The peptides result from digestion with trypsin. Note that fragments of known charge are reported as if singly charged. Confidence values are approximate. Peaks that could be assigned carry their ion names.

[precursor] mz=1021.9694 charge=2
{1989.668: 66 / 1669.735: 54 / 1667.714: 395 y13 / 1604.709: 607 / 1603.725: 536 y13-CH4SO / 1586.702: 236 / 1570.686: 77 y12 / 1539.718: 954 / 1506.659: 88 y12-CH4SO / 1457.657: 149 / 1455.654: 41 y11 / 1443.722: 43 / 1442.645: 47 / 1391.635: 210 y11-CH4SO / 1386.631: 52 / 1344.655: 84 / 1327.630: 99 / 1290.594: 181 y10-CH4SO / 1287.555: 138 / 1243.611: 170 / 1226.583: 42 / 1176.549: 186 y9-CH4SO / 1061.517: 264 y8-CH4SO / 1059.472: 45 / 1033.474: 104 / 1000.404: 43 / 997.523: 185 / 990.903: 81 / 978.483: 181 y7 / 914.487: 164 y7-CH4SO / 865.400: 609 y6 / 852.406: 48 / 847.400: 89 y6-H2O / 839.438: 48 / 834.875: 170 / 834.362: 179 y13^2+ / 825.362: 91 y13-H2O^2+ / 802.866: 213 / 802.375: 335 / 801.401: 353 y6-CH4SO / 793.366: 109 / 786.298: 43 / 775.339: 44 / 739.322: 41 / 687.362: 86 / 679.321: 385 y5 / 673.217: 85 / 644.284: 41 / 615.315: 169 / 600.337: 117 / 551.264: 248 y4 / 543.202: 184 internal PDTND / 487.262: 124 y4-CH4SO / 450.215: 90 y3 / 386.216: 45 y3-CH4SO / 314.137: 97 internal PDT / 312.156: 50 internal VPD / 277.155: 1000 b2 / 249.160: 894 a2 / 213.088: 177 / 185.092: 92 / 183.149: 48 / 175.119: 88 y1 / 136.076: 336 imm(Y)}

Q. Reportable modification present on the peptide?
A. Yes, the peptide has oxidation on M9 and oxidation on M15.

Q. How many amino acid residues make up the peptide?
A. Residues: 16.

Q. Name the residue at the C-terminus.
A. Arginine [R].

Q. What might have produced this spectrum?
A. YLVPDTNDM(+15.99)IWQTQM(+15.99)R - secure, 99%